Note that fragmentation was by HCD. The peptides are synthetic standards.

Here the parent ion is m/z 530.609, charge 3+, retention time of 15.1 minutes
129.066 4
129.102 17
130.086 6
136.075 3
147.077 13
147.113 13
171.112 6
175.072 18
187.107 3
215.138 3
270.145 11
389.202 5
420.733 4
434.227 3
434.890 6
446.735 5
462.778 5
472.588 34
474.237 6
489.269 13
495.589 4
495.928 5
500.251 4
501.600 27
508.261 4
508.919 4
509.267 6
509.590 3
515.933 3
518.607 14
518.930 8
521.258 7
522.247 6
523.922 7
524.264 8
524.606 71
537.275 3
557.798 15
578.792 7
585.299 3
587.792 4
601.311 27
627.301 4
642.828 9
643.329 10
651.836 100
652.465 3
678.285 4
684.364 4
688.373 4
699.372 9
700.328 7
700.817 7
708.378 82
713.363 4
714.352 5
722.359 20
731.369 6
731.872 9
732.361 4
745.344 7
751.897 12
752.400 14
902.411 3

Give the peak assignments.
y1-H2O at 129.102, y1-NH3 at 130.086, a2 at 147.077, y1 at 147.113, b2 at 175.072, LT internal at 215.138, b3-H2O at 270.145, b4 at 389.202, y7++ at 420.733, y4 at 434.227, y11+++ at 434.890, y12+++ at 472.588, y8++ at 489.269, y13+++ at 501.600, parent-H2O+++ at 524.606, y9++ at 557.798, b10++ at 578.792, y10++ at 601.311, y11-H2O++ at 642.828, y11-NH3++ at 643.329, y11++ at 651.836, y6 at 684.364, y12-H2O++ at 699.372, y12++ at 708.378, b13-H2O++ at 713.363, b13++ at 722.359, y13++ at 751.897, y13++ iso1 at 752.400

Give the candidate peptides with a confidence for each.
1. SSLTSHHRIHTGEK - high